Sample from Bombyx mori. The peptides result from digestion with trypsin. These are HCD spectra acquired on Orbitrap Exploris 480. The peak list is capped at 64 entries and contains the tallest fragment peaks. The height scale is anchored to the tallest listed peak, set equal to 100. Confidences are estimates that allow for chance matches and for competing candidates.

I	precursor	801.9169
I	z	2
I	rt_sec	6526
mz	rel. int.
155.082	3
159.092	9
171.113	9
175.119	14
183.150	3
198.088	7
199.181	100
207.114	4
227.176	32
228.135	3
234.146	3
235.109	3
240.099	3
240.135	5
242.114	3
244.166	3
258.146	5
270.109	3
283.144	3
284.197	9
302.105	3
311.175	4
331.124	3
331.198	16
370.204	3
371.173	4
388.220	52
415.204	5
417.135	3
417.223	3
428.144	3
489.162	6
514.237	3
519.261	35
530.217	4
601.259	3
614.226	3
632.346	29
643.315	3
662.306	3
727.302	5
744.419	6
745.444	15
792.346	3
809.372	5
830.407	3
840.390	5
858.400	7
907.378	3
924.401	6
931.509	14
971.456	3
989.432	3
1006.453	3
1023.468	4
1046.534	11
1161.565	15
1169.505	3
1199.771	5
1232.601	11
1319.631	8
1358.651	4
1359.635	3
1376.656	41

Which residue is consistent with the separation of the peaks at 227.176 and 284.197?
The step is 57.021; glycine (G) has residue mass 57.021 and matches it.

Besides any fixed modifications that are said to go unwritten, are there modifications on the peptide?
No, none to report.

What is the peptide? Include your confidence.
LLGSADDWLLMGPSK
Match confidence: very high

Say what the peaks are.
234.146 [y2]; 331.198 [y3]; 388.220 [y4]; 519.261 [y5]; 632.346 [y6]; 931.509 [y8]; 1046.534 [y9]; 1161.565 [y10]; 1232.601 [y11]; 1319.631 [y12]; 1376.656 [y13]; 227.176 [b2]; 284.197 [b3]; 858.400 [b8]; 1358.651 [y13-H2O]; 1359.635 [y13-NH3]; 840.390 [b8-H2O]; 199.181 [a2]; 830.407 [a8]; 155.082 [internal GP]; 171.113 [internal LG]; 240.135 [internal LGS-H2O]; 242.114 [internal GPS]; 258.146 [internal LGS]; 331.124 [internal GSAD]; 159.092 [immonium W]